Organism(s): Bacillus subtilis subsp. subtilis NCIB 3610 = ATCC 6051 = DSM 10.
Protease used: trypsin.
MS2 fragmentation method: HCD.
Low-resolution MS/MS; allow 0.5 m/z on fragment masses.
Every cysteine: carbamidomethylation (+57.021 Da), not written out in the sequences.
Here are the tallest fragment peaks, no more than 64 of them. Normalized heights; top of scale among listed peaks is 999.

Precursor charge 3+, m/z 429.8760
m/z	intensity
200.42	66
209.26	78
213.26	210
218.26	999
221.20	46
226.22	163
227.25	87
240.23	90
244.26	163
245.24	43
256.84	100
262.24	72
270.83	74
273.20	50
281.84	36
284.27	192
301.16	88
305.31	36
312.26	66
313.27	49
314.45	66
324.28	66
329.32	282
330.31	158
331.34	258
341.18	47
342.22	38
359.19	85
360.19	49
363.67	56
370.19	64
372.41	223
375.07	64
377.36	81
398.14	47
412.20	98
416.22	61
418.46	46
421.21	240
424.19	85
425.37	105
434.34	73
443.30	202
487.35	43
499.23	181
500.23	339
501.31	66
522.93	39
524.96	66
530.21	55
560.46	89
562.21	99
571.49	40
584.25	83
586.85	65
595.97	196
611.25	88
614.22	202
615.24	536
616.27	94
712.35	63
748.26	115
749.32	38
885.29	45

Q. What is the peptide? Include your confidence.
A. PAAYHSVHYDK 99%

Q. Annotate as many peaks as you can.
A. 213.26 (y(3) 2+), 240.23 (b(3)), 262.24 (y(2)), 270.83 (b(5) 2+), 331.34 (y(5) 2+), 363.67 (b(7) 2+), 424.19 (precursor-H2O 3+), 425.37 (y(3)), 443.30 (y(7) 2+), 524.96 (y(8) 2+), 560.46 (y(9) 2+), 562.21 (y(4)), 571.49 (b(10) 2+), 595.97 (y(10) 2+), 748.26 (y(6)), 749.32 (y(6) isotope)

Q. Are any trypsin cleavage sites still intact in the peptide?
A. No, none.

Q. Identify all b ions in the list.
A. b3, b5, b7 and b10.

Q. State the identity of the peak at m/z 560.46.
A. The signal at m/z 560.46 is annotated y(9) 2+: the last 9 residues (AYHSVHYDK), charge 2+.